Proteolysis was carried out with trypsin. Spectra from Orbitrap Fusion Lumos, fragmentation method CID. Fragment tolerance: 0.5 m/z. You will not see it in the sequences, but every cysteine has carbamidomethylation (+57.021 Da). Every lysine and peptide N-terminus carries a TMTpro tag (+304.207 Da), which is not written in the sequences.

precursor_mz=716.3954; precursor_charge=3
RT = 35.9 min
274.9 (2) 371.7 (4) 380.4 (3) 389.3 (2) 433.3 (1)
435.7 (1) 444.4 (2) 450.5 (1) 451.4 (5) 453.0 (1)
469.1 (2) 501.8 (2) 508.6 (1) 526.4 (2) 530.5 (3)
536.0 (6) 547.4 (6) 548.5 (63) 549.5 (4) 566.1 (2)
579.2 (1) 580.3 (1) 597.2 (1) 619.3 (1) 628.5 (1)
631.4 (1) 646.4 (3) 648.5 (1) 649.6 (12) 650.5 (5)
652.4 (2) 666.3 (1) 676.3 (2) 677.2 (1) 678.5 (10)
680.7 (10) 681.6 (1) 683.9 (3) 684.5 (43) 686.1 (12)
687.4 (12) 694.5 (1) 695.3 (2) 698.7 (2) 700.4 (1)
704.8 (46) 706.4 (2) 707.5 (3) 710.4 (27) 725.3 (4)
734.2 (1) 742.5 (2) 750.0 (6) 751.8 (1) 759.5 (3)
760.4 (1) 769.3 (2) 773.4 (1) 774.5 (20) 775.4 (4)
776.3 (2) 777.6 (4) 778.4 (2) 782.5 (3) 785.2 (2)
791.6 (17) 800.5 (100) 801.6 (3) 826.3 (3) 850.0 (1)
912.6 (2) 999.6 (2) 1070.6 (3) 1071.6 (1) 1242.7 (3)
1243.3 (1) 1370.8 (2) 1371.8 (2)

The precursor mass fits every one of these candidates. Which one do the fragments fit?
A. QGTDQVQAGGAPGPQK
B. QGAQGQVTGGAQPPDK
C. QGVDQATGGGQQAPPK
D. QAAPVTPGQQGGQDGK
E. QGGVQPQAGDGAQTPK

(E)
Count of matched b and y ions: 6 for A, 7 for B, 5 for C, 4 for D and 18 for E.

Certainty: 0.99
Identified fragments:
y(1)	451.4
y(2)	548.5
y(3)	649.6
y(4)	777.6
y(11)^2	687.4
b(3)	547.4
b(4)	646.4
b(5)	774.5
b(8)	1070.6
b(8)^2	536.0
b(10)	1242.7
b(12)	1370.8
b(12)^2	686.1
b(13)^2	750.0
b(14)^2	800.5
y(4)-H2O	759.5
y(11)-H2O^2	678.5
b(14)-H2O^2	791.6
precursor-H2O^3	710.4
y(2)+i	549.5
y(4)-H2O+i	760.4
b(5)+i	775.4
b(8)+i	1071.6
b(12)+i	1371.8